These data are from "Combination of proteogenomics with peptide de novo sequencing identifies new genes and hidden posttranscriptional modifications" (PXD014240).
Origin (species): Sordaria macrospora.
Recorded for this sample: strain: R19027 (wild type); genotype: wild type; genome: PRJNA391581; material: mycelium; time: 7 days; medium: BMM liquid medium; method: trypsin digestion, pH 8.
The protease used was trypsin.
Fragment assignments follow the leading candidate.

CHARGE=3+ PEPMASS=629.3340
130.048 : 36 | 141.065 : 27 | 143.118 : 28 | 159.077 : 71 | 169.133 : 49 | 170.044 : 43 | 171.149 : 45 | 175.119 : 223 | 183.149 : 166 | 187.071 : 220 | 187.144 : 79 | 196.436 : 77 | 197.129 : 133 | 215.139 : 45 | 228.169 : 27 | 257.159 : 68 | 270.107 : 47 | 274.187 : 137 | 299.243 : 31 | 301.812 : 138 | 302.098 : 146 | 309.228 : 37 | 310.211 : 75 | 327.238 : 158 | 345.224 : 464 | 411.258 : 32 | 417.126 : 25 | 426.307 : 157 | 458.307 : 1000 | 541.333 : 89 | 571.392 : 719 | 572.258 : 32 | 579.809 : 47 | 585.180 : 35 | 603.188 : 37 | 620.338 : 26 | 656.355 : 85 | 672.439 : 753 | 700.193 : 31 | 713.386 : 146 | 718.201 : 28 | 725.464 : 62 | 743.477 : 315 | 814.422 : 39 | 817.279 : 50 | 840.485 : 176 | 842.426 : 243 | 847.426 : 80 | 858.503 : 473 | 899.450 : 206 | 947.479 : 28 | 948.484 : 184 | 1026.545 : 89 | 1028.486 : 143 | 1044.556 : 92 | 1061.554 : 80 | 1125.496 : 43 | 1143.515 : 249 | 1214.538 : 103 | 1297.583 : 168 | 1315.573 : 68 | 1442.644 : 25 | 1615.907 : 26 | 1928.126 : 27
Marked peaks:
internal GE-CO 159.08
y1 175.12
internal GE 187.07
internal TL-CO 187.14
internal TL-H2O 197.13
internal TL 215.14
b2 228.17
y2-NH3 257.16
y2 274.19
a3 299.24
internal DGE 302.10
b3-H2O 309.23
b3-NH3 310.21
b3 327.24
y3 345.22
internal DDGE 417.13
b4 426.31
y4 458.31
b5 541.33
y5 571.39
b11²⁺ 572.26
b6 656.36
y6 672.44
b7 713.39
y7-H2O 725.46
y7 743.48
y8-H2O 840.49
b8 842.43
b17-H2O²⁺ 847.43
y8 858.50
b9 899.45
b10 1028.49
b11-H2O 1125.50
b11 1143.52
b13-H2O 1297.58
Best candidate: KVVVDDGEGEDATLLAVR
P(correct): 0.99
PTMs: none; Theoretical neutral mass: 1884.9793 Da; Error: +0.5 ppm; Explained intensity: 81%; Cleavages seen: 16 of 17; Precursor neutral mass: 1884.980 Da